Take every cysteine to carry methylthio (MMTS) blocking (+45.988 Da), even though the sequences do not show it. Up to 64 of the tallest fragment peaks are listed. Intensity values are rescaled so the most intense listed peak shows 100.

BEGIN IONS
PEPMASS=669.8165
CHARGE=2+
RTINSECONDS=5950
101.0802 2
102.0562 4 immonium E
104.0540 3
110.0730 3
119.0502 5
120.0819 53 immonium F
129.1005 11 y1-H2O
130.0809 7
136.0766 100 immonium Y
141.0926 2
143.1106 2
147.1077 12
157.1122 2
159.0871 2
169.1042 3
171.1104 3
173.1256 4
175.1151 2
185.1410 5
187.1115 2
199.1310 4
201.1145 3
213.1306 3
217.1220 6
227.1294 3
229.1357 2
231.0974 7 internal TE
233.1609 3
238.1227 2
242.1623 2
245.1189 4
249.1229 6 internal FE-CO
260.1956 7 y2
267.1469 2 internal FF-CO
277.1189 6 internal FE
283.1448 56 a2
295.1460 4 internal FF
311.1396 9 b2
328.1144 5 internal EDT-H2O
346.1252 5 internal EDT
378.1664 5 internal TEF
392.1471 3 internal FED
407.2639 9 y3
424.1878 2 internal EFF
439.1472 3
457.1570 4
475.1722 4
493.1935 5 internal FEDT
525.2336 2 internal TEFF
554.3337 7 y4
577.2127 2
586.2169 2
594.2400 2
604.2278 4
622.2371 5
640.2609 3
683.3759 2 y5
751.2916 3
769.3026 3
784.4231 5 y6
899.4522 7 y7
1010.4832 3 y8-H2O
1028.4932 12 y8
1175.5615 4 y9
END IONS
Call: YFEDTEFFIK
Chance of being right: 99%
Modified residues: none | Chemical formula: C66H87N11O19 | Mass error: +0.4 ppm | Backbone bonds with an ion: 8 of 9 | Measured neutral mass: 1337.618 Da

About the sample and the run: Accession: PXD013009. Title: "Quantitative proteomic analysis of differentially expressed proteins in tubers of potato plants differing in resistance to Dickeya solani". Species of origin: Solanum tuberosum. The study compares tuber proteomes of potato cultivars and diploid Solanum hybrid clones that are highly resistant or susceptible to the soft-rot bacterium Dickeya solani. Tubers were wounded and inoculated with bacteria, mock-inoculated with water, or left intact, and sampled 8 hours later for label-free proteomics. Recorded for this sample: material: tuber tissue. Digested with trypsin. Instrument = Q Exactive.